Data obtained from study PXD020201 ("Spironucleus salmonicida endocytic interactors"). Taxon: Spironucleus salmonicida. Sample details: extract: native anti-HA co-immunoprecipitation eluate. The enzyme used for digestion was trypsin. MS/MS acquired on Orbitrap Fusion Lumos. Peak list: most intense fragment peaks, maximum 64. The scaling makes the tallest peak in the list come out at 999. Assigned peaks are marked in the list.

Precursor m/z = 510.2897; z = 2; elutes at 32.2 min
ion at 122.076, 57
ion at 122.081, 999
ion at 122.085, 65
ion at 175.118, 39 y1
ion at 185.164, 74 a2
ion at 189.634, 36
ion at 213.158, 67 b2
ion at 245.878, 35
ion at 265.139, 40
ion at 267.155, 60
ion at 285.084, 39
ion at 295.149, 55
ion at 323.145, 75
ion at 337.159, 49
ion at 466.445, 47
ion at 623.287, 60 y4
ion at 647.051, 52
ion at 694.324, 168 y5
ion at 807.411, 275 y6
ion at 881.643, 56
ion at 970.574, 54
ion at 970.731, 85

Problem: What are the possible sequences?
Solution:
  VIIAWFDR (prob. 90%)

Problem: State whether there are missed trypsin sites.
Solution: No, none.